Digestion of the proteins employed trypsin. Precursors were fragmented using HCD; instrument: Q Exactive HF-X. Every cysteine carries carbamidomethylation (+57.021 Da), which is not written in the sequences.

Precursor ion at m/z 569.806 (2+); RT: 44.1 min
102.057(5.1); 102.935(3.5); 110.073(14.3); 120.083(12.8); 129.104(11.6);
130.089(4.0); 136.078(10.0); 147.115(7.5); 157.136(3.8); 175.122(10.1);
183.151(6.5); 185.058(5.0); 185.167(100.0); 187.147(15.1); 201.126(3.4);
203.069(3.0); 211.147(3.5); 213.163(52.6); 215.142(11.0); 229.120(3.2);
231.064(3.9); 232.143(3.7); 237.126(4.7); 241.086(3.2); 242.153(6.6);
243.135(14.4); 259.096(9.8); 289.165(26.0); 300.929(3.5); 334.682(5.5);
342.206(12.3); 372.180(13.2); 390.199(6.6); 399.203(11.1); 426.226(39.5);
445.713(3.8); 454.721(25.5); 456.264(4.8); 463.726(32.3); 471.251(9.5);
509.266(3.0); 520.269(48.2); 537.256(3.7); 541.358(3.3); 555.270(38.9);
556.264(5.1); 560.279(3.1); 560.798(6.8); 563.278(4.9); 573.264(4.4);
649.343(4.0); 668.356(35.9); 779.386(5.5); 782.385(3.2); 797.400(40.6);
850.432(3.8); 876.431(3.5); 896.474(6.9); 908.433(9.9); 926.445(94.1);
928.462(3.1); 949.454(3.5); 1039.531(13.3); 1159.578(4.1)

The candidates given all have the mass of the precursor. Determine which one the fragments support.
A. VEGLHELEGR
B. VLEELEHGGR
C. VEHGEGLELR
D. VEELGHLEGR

B fits best. Count the b and y ions that match: 5 for A, 16 for B, 4 for C and 8 for D.

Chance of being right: 99%
Annotated peaks: [(102.057, "E immonium"), (110.073, "H immonium"), (175.122, "y1"), (185.167, "a2"), (213.163, "b2"), (215.142, "int. LE-CO"), (232.143, "y2"), (241.086, "int. EE-H2O"), (243.135, "int. LE"), (259.096, "int. EE"), (289.165, "y3"), (334.682, "y6++"), (342.206, "b3"), (372.180, "int. LEE"), (390.199, "y7-H2O++"), (399.203, "y7++"), (426.226, "y4"), (454.721, "y8-H2O++"), (463.726, "y8++"), (471.251, "b4"), (520.269, "y9++"), (537.256, "y5-H2O"), (555.270, "y5"), (560.798, "prec-H2O++"), (668.356, "y6"), (779.386, "y7-H2O"), (797.400, "y7"), (908.433, "y8-H2O"), (926.445, "y8"), (1039.531, "y9")]